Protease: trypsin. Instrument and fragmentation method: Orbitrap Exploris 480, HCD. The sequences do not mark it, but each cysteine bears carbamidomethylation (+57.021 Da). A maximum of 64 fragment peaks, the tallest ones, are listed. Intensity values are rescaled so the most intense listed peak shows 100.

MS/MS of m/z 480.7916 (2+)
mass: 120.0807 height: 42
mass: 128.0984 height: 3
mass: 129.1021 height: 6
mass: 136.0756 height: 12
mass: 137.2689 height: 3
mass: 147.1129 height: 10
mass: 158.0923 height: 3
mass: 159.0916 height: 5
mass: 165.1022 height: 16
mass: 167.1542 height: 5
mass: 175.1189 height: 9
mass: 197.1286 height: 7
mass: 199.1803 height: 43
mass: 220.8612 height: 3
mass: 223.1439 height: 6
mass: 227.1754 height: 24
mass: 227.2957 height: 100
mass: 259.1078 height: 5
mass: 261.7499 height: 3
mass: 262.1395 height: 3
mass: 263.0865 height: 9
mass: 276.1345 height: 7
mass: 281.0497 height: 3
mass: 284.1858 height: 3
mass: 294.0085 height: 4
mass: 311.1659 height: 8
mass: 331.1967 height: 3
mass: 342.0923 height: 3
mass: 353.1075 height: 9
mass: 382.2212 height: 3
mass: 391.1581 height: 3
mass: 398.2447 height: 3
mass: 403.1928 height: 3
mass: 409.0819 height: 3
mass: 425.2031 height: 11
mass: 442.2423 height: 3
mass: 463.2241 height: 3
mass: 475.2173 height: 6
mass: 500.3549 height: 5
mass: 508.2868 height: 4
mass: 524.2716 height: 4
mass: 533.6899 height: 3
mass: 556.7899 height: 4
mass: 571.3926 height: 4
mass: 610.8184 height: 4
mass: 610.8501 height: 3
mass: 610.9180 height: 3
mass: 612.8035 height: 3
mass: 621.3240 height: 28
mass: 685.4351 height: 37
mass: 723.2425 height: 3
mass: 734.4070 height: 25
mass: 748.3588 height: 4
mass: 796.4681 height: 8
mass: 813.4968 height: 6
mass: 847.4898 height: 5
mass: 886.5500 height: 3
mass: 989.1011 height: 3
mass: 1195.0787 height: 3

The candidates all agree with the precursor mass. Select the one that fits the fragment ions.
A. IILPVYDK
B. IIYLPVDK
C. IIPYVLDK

Choice A (IILPVYDK). b and y ions matched: 9 for A, 5 for B and 5 for C.

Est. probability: 99%
Fragment ions: {"147.1129": "y1+", "262.1395": "y2+", "425.2031": "y3+", "524.2716": "y4+", "621.3240": "y5+", "311.1659": "y5++", "734.4070": "y6+", "847.4898": "y7+", "227.1754": "b2+", "129.1021": "y1-H2O+", "199.1803": "a2+", "475.2173": "internal PVYD", "136.0756": "Imm-Y"}